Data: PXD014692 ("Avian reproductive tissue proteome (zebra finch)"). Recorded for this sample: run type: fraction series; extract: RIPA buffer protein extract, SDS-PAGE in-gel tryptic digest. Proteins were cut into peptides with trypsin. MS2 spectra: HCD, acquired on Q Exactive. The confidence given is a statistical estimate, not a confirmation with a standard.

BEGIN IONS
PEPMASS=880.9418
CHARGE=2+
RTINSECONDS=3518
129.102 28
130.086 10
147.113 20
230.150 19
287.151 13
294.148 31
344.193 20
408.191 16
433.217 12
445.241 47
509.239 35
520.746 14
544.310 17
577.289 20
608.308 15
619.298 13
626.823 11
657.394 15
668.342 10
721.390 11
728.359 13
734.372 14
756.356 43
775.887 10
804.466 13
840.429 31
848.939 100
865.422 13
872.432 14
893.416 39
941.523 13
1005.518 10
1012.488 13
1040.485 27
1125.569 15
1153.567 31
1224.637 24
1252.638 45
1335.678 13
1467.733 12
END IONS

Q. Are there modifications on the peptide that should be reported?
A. Yes, the peptide carries oxidation on M12.

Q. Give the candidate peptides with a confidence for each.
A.
1. FREWHHFLVTNM[+15.9949]K, high, 99%

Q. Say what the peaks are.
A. 129.102 is y1-H2O; 130.086 is y1-NH3; 147.113 is y1; 230.150 is y2-CH4SO; 287.151 is b2-NH3; 294.148 is y2; 344.193 is y3-CH4SO; 408.191 is y3; 433.217 is b3; 445.241 is y4-CH4SO; 509.239 is y4; 520.746 is b7²⁺; 544.310 is y5-CH4SO; 577.289 is b8²⁺; 608.308 is y5; 619.298 is b4; 626.823 is b9²⁺; 657.394 is y6-CH4SO; 668.342 is b10-H2O²⁺; 721.390 is y6; 728.359 is a5; 734.372 is b11²⁺; 756.356 is b5; 804.466 is y7-CH4SO; 848.939 is prec-CH4SO²⁺; 865.422 is a6; 872.432 is prec-NH3²⁺; 893.416 is b6; 941.523 is y8-CH4SO; 1005.518 is y8; 1012.488 is a7; 1040.485 is b7; 1125.569 is a8; 1153.567 is b8; 1224.637 is a9; 1252.638 is b9; 1335.678 is b10-H2O; 1467.733 is b11

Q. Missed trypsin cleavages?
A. 1: after R2.

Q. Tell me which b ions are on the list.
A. b3, b4, b5, b6, b7, b8, b9 and b11.

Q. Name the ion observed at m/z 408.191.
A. mz=408.191; ion=y3; description=the last 3 residues (NMK), charge 1+